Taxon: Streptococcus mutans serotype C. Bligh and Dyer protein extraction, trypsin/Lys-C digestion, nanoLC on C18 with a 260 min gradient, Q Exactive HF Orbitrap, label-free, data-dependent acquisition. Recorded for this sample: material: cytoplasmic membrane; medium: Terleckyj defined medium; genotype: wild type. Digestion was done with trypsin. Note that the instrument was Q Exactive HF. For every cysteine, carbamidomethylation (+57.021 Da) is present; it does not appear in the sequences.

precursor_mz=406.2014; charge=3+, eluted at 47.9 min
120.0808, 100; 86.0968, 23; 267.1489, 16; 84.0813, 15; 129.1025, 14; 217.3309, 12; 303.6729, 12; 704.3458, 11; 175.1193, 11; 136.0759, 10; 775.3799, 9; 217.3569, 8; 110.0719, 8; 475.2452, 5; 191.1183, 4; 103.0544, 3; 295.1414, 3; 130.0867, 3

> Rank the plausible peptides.
1. FFFATQHYR: high, 99%

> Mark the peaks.
175.12 y1; 475.25 y3; 704.35 y5; 775.38 y6; 295.14 b2; 267.15 a2; 110.07 imm H; 120.08 imm F; 136.08 imm Y

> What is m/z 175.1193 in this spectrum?
The peak at m/z 175.1193 is the ion y1, which here means the last residue (R), charge 1+.

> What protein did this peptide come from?
Cysteine--tRNA ligase (cysS, Q8DWA9), residues 293 to 301.

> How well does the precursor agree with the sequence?
Against the calculated m/z of 406.2015, the error is -0.1 ppm.